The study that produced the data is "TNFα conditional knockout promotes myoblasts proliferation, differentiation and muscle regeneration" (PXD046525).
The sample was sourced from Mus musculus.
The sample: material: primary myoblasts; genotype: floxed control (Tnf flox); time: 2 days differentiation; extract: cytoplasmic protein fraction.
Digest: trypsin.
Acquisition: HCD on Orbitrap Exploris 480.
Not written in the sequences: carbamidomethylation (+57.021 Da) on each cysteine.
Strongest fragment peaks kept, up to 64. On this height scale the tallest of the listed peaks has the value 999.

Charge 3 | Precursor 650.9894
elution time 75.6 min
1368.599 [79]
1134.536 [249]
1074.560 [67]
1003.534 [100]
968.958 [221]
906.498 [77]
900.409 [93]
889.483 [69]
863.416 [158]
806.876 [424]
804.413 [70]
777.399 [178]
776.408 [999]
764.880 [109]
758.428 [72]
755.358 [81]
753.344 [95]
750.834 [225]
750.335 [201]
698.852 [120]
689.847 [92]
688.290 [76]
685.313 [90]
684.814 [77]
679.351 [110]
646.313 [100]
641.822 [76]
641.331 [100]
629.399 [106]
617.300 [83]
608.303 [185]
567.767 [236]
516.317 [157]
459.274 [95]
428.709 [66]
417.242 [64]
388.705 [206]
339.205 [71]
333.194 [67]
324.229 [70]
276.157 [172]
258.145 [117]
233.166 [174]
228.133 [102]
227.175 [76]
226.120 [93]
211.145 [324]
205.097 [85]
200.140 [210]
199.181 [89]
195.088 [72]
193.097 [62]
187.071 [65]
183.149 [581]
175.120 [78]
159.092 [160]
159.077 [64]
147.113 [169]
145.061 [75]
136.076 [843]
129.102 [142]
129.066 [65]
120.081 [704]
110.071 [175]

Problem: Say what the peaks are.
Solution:
* 110.071 = imm. H
* 120.081 = imm. F
* 129.066 = b2
* 129.102 = y1-H2O
* 136.076 = imm. Y
* 147.113 = y1
* 226.120 = b3
* 258.145 = y2-H2O
* 276.157 = y2
* 324.229 = int. PII
* 339.205 = b4
* 567.767 = y9²⁺
* 608.303 = y15³⁺
* 684.814 = y11²⁺
* 685.313 = y11²⁺ isotope
* 750.335 = y12²⁺
* 750.834 = y12²⁺ isotope
* 753.344 = y6
* 806.876 = y13²⁺
* 863.416 = y14²⁺
* 900.409 = y7
* 1134.536 = y9
* 1368.599 = y11

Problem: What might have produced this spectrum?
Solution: {"GAPIIMSFPHFYQADEK": "99%"}